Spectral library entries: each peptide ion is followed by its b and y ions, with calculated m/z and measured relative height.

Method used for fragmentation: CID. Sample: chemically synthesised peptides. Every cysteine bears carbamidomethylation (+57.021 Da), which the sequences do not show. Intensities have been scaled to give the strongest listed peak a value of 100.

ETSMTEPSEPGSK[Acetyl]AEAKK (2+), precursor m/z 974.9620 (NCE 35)
346.245 2 <y3>, 449.170 1 <b4>,
475.287 1 <y4>, 479.272 2 <y9^2>,
546.325 5 <y5>, 550.218 2 <b5>,
635.836 14 <y12^2>, 679.260 5 <b6>,
700.357 2 <y13^2>, 716.430 3 <y6>,
750.881 4 <y14^2>, 803.462 2 <y7>,
816.401 6 <y15^2>, 860.484 14 <y8>,
863.345 2 <b8>, 901.909 2 <b17^2>,
910.441 9 <y17^2>, 957.536 89 <y9>,
992.388 4 <b9>, 1086.579 4 <y10>,
1173.611 4 <y11>, 1270.664 100 <y12>,
1399.706 7 <y13>, 1403.599 1 <b13>,
1474.637 2 <b14>, 1500.754 6 <y14>,
1603.679 2 <b15>, 1674.716 3 <b16>

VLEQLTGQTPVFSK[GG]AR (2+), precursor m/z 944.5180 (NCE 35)
342.202 1 <b3>, 470.261 4 <b4>,
488.294 5 <y3>, 510.285 2 <y8^2>,
575.326 22 <y4>, 583.345 8 <b5>,
653.349 1 <y11^2>, 684.393 7 <b6>,
709.891 2 <y12^2>, 722.394 28 <y5>,
741.414 5 <b7>, 773.920 6 <y13^2>,
821.463 4 <y6>, 838.442 5 <y14^2>,
857.462 1 <b15^2>, 869.473 12 <b8>,
894.984 1 <y15^2>, 918.516 100 <y7>,
970.520 13 <b9>, 1019.563 53 <y8>,
1147.622 14 <y9>, 1166.642 4 <b11>,
1204.643 46 <y10>, 1305.691 39 <y11>,
1313.710 3 <b12>, 1400.742 2 <b13>,
1418.775 8 <y12>, 1642.880 1 <b14>,
1713.917 3 <b15>

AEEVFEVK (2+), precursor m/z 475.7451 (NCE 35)
147.113 2 <y1>, 201.087 41 <b2>,
246.181 8 <y2>, 330.130 13 <b3>,
375.224 8 <y3>, 429.198 15 <b4>,
440.227 3 <y7^2>, 522.292 28 <y4>,
576.266 3 <b5>, 621.361 28 <y5>,
705.309 7 <b6>, 750.403 100 <y6>,
804.377 8 <b7>, 879.446 1 <y7>

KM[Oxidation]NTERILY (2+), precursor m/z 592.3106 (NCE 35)
295.165 8 <y2>, 388.690 8 <b6^2>,
445.232 17 <b7^2>, 501.774 100 <b8^2>,
564.350 17 <y4>, 693.393 4 <y5>,
776.372 4 <b6>, 794.441 8 <y6>,
889.456 4 <b7>, 908.484 29 <y7>,
1055.519 42 <y8>

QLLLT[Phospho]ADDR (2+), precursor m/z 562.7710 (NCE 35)
175.119 11 <y1>, 238.609 2 <y4^2>,
242.150 10 <b2>, 290.146 46 <y2>,
355.234 17 <b3>, 385.658 11 <y6^2>,
405.173 36 <y3>, 442.200 58 <y7^2>,
468.318 77 <b4>, 476.210 40 <y4>,
498.742 8 <y8^2>, 649.332 2 <b5>,
657.224 100 <y5>, 720.369 15 <b6>,
770.308 45 <y6>, 835.396 11 <b7>,
883.392 24 <y7>, 950.423 3 <b8>,
996.476 1 <y8>

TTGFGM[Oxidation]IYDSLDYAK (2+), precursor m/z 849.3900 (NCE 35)
381.213 12 <y3>, 407.193 4 <b4>,
496.240 18 <y4>, 609.324 7 <y5>,
611.249 2 <b6>, 617.787 2 <y10^2>,
646.297 2 <y11^2>, 696.356 33 <y6>,
719.832 5 <y12^2>, 724.333 11 <b7>,
748.342 29 <y13^2>, 798.866 13 <y14^2>,
811.383 42 <y7>, 887.397 5 <b8>,
974.447 100 <y8>, 1002.424 11 <b9>,
1087.531 50 <y9>, 1089.456 3 <b10>,
1202.540 3 <b11>, 1234.566 16 <y10>,
1291.588 48 <y11>, 1317.567 9 <b12>,
1438.656 6 <y12>, 1480.630 4 <b13>,
1495.677 12 <y13>, 1551.667 3 <b14>

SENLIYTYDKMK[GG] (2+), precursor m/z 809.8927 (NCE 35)
261.156 11 <y1>, 331.125 9 <b3>,
392.196 9 <y2>, 444.209 21 <b4>,
520.291 14 <y3>, 531.750 2 <y7^2>,
557.293 21 <b5>, 588.292 4 <y8^2>,
635.318 20 <y4>, 644.834 3 <y9^2>,
679.818 9 <b11^2>, 701.855 9 <y10^2>,
720.356 13 <b6>, 766.377 9 <y11^2>,
798.381 24 <y5>, 821.404 4 <b7>,
899.429 44 <y6>, 984.467 5 <b8>,
1062.492 100 <y7>, 1099.494 4 <b9>,
1175.577 20 <y8>, 1227.589 3 <b10>,
1288.661 3 <y9>, 1358.630 16 <b11>,
1402.703 2 <y10>

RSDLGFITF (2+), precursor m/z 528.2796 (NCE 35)
166.086 18 <y1>, 267.134 72 <y2>,
359.167 4 <b3>, 380.218 13 <y3>,
395.216 8 <b7^2>, 445.740 89 <b8^2>,
472.251 5 <b4>, 584.308 2 <y5>,
676.341 19 <b6>, 697.392 1 <y6>,
789.425 100 <b7>, 890.473 44 <b8>

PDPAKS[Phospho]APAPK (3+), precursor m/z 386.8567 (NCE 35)
147.113 2 <y1>, 206.631 8 <y4^2>,
213.087 33 <b2>, 244.166 8 <y2>,
255.140 6 <b5^2>, 310.140 2 <b3>,
315.203 2 <y3>, 325.649 18 <y6^2>,
338.639 2 <b6^2>, 381.177 10 <b4>,
412.255 16 <y4>, 425.215 31 <y8^2>,
458.202 8 <b9^2>, 473.742 100 <y9^2>,
483.293 6 <y5>, 506.729 2 <b10^2>,
509.272 6 <b5>, 531.255 12 <y10^2>

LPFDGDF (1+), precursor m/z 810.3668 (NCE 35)
338.135 2 <y3>, 358.213 15 <b3>,
453.162 2 <y4>, 473.239 33 <b4>,
530.261 8 <b5>, 600.230 15 <y5>,
645.288 100 <b6>, 697.283 70 <y6>